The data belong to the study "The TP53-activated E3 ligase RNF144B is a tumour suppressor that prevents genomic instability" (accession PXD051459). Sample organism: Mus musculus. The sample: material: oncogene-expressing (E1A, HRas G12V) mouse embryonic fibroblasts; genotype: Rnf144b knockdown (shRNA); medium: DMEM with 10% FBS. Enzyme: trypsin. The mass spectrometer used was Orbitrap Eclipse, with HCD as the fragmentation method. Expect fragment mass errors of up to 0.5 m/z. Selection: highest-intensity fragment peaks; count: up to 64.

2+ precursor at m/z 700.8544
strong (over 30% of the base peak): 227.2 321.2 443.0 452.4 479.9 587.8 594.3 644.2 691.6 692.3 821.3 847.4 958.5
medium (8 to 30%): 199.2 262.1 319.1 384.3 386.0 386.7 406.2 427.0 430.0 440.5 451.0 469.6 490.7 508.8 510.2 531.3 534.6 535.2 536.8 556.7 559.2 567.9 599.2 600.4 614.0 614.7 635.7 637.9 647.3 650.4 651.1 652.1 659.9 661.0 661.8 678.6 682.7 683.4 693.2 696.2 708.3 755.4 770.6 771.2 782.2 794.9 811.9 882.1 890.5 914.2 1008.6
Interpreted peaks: 262.1 is y2, 319.1 is y3, 406.2 is y4, 594.3 is y6, 821.3 is y8, 958.5 is y9, 479.9 is y9++, 587.8 is y11++, 644.2 is y12++, 227.2 is b2, 443.0 is b4, 708.3 is b6, 199.2 is a2, 691.6 is precursor-H2O++
Likeliest peptide: LLSEHQVTSSGDK
How sure: 0.99
Other contenders: none close
Molecular formula: C58H97N17O23 | Theoretical neutral mass: 1399.6943 Da | Backbone bonds with an ion: 9 of 12 | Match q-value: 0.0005